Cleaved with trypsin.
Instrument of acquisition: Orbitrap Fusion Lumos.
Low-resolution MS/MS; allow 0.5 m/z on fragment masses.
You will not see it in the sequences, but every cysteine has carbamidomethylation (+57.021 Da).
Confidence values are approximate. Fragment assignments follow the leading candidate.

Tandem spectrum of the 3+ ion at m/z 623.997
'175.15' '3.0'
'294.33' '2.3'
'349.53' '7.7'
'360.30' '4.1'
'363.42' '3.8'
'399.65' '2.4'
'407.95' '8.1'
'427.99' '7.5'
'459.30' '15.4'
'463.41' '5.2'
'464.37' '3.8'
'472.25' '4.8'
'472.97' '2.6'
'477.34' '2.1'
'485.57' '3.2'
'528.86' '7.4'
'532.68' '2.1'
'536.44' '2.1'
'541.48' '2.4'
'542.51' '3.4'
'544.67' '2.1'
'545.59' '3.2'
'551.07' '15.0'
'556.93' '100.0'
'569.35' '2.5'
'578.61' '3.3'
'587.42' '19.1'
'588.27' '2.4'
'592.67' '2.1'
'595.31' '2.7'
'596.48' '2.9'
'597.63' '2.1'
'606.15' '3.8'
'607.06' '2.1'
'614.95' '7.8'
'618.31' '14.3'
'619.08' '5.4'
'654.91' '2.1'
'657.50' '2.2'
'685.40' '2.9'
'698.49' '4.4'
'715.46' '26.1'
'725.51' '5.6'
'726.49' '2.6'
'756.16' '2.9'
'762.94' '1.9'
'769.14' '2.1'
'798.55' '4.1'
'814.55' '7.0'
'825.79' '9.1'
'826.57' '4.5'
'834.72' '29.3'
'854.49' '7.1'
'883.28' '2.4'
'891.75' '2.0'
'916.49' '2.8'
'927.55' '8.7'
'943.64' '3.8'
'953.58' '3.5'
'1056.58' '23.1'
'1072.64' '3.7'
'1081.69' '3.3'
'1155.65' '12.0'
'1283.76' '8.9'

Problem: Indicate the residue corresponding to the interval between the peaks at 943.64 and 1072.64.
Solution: Here the gap is 129.00, a match for glutamate (E) with its residue mass of 129.04.

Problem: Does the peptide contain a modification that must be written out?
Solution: Nope.

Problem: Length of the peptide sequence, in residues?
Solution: 16 amino acid residues.

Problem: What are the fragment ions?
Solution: 360.30 (y3); 459.30 (y4); 587.42 (y5); 294.33 (y5 2+); 715.46 (y6); 814.55 (y7); 407.95 (y7 2+); 943.64 (y8); 472.25 (y8 2+); 1072.64 (y9); 834.72 (y14 2+); 556.93 (y14 3+); 685.40 (b6); 798.55 (b7); 927.55 (b8); 1056.58 (b9); 1155.65 (b10); 1283.76 (b11); 756.16 (b13 2+); 698.49 (y6-NH3); 825.79 (y14-H2O 2+); 551.07 (y14-H2O 3+ or y14-NH3 3+); 618.31 (precursor-H2O 3+); 588.27 (y5 isotope)

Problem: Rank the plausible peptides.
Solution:
* SDPTRQLEEVQKVNAR | 99%

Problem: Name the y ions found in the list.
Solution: y3, y4, y5, y6, y7, y8, y9 and y14.

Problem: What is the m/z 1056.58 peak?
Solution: The identity of the m/z 1056.58 peak is b9: the first 9 residues (SDPTRQLEE), charge 1+.

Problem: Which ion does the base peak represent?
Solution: The m/z 556.93 peak is y14 3+, meaning the last 14 residues (PTRQLEEVQKVNAR), charge 3+.

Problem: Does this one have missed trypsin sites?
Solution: 2; cleavage was missed after R5 and K12.